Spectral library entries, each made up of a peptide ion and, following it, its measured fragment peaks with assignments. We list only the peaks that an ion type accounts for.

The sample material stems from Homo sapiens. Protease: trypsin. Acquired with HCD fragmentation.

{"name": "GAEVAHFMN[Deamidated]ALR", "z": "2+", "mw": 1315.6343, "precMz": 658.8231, "ions": [[110.071, 21, "immonium H"], [120.081, 9, "immonium F"], [129.066, 32, "b2"], [175.118, 29, "y1"], [201.123, 7, "EV-CO internal"], [209.103, 13, "AH internal"], [229.117, 6, "EV internal"], [258.108, 60, "b3"], [285.134, 8, "HF internal"], [288.202, 8, "y2"], [308.171, 5, "VAH internal"], [329.180, 9, "a4"], [356.169, 7, "AHF internal"], [357.176, 24, "b4"], [359.239, 100, "y3"], [400.219, 11, "a5"], [428.210, 9, "b5"], [445.220, 51, "y7²⁺"], [457.238, 6, "y4-NH3"], [474.266, 40, "y4"], [480.738, 30, "y8²⁺"], [530.272, 26, "y9²⁺"], [531.199, 6, "HFMN[Deamidated] internal"], [537.277, 16, "a6"], [565.270, 25, "b6"], [585.782, 7, "y10-H2O²⁺"], [594.794, 13, "y10²⁺"], [605.306, 45, "y5"], [649.818, 8, "precursor-H2O²⁺"], [650.311, 5, "precursor-NH3²⁺"], [684.349, 8, "a7"], [712.337, 20, "b7"], [752.373, 79, "y6"], [843.381, 7, "b8"], [889.433, 89, "y7"], [958.406, 19, "b9"], [960.468, 76, "y8"], [1029.445, 7, "b10"], [1059.538, 13, "y9"]]}
Match confidence: 99%

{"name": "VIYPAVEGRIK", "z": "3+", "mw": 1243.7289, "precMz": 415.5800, "ions": [[129.102, 7, "y1-H2O"], [130.086, 3, "y1-NH3"], [136.075, 35, "immonium Y"], [141.102, 11, "PA-CO internal"], [143.117, 3, "AV-CO internal"], [147.112, 6, "y1"], [169.097, 22, "PA internal"], [171.112, 2, "AV internal"], [185.164, 64, "a2"], [201.123, 2, "VE-CO internal"], [213.159, 20, "b2"], [229.117, 2, "VE internal"], [233.128, 14, "YP-CO internal"], [249.159, 11, "IY-CO internal"], [260.196, 6, "y2"], [261.123, 12, "YP internal"], [268.165, 9, "PAV internal"], [277.153, 3, "IY internal"], [290.510, 2, "y8³⁺"], [332.159, 10, "YPA internal"], [351.217, 3, "y6²⁺"], [386.736, 7, "y7²⁺"], [397.207, 3, "PAVE internal"], [426.258, 3, "y8-H2O²⁺"], [431.227, 3, "YPAV internal"], [435.262, 100, "y8²⁺"], [473.320, 19, "y4"], [507.789, 3, "y9-H2O²⁺"], [508.283, 4, "y9-NH3²⁺"], [516.794, 47, "y9²⁺"], [573.334, 5, "y10²⁺"], [584.347, 5, "y5-H2O"], [585.338, 3, "y5-NH3"], [602.360, 41, "y5"], [701.428, 41, "y6"], [755.446, 3, "y7-NH3"], [772.465, 54, "y7"], [869.518, 27, "y8"]]}
Match confidence: 90%

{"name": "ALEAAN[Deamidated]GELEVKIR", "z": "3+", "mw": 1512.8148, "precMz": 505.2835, "ions": [[102.055, 14, "immonium E"], [115.087, 9, "AA-CO internal"], [143.081, 4, "AA internal"], [145.061, 4, "N[Deamidated]G-CO internal"], [157.133, 100, "a2"], [173.056, 4, "N[Deamidated]G internal"], [173.092, 16, "EA-CO internal"], [175.119, 22, "y1"], [183.077, 12, "EA-H2O internal"], [185.128, 56, "b2"], [187.071, 8, "AN[Deamidated] internal"], [201.087, 22, "EA internal"], [215.139, 10, "LE-CO internal"], [243.133, 10, "LE internal"], [244.093, 3, "AN[Deamidated]G internal"], [288.202, 15, "y2"], [302.098, 21, "N[Deamidated]GE internal"], [314.171, 8, "b3"], [379.249, 12, "y6²⁺"], [416.297, 19, "y3"], [472.284, 23, "y8²⁺"], [498.342, 3, "y4-NH3"], [515.367, 34, "y4"], [520.789, 4, "y9-H2O²⁺"], [529.795, 32, "y9²⁺"], [565.313, 10, "y10²⁺"], [626.401, 4, "y5-H2O"], [644.408, 45, "y5"], [757.491, 42, "y6"], [886.534, 10, "y7"], [943.555, 18, "y8"], [1058.585, 33, "y9"], [1129.610, 4, "y10"]]}
Match confidence: 99%

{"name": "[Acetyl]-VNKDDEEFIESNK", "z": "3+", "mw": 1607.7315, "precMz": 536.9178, "ions": [[102.055, 40, "immonium E"], [114.091, 51, "a1"], [120.080, 100, "immonium F"], [129.102, 33, "y1-H2O"], [130.086, 6, "y1-NH3"], [147.112, 22, "y1"], [215.138, 34, "IE-CO internal"], [238.117, 10, "b2-H2O"], [243.132, 24, "IE internal"], [244.127, 9, "y2-NH3"], [256.129, 5, "b2"], [261.156, 17, "y2"], [307.640, 5, "b5²⁺"], [348.187, 45, "y3"], [372.163, 8, "b6²⁺"], [436.684, 12, "b7²⁺"], [459.218, 26, "y4-H2O"], [477.229, 91, "y4"], [590.312, 67, "y5"], [596.270, 7, "b5-H2O"], [614.277, 6, "b5"], [677.312, 10, "y11²⁺"], [725.315, 10, "b6-H2O"], [734.333, 5, "y12²⁺"], [734.836, 6, "y12²⁺ iso1"], [737.382, 40, "y6"], [743.320, 9, "b6"], [854.347, 12, "b7-H2O"], [866.425, 9, "y7"], [872.363, 19, "b7"], [1002.412, 7, "b8-NH3"]]}
Match confidence: 99%